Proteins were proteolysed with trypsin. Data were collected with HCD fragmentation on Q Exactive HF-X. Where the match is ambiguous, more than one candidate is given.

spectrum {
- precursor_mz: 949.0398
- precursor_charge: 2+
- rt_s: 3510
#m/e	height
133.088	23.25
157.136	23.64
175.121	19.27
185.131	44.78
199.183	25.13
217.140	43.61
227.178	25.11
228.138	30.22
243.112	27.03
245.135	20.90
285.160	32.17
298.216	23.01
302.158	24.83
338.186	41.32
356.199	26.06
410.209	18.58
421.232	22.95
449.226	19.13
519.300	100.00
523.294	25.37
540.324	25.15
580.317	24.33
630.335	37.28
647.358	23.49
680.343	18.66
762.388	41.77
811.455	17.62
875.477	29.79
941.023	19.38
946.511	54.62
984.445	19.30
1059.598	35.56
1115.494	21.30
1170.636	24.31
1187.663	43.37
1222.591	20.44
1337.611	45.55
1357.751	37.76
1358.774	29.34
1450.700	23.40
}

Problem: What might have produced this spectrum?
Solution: ALLNQGIQLAIDQPFQK (99%)

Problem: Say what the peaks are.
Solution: 519.300 = y4, 946.511 = y8, 185.131 = b2, 1187.663 = y10, 762.388 = y6, 1357.751 = y12, 630.335 = y5-NH3, 1059.598 = y9, 228.138 = int(LN), 875.477 = y7, 243.112 = int(NQ), 356.199 = int(LNQ), 523.294 = b5-NH3, 540.324 = b5, 199.183 = int(LL-CO), 227.178 = int(LL), 580.317 = b6-NH3, 1170.636 = y10-NH3, 157.136 = a2, 647.358 = y5, 298.216 = b3
Probably mixed in: MIGFIDADDIQGVADYR (2+), giving 175.121 = y1, 245.135 = b2, 302.158 = b3, 338.186 = y2, 449.226 = b4, 680.343 = y6, 1222.591 = y11, 1337.611 = y12, 1450.700 = y13